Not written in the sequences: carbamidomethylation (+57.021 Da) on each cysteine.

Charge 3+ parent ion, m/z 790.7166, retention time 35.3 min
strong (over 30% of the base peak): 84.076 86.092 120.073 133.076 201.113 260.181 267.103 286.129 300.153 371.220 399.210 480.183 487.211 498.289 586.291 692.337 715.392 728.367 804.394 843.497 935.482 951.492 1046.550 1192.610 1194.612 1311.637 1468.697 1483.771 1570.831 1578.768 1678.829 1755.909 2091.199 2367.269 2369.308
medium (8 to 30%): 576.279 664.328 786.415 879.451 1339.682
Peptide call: MYQGIVPIEM[Oxidation]LQFDISNLKD
Match probability: 0.90
Mods: oxidation on M10
Chemical formula: C106H168N24O33S2
Observed mass: 2369.128 Da
Order not fixed by the main ion series: M1-G4, I5-V6, P7-I8, L11-Q12, D14-I15, S16-D20
Ions assigned: 267.10 -> a(2)+ | 480.18 -> b(4)+ | 487.21 -> int(PIEM[Oxidation]) | 576.28 -> y(5)+ | 692.34 -> b(6)+ | 728.37 -> int(PIEM[Oxidation]LQ) | 786.42 -> y(7)-H2O+ | 804.39 -> y(7)+ | 951.49 -> y(8)+ | 1192.61 -> y(10)+ | 1339.68 -> y(11)+ | 1468.70 -> y(12)+ | 1678.83 -> y(14)+

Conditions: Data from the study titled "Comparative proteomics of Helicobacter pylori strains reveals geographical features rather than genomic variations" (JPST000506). Sample details: organism: Helicobacter pylori. Digestion enzyme: trypsin.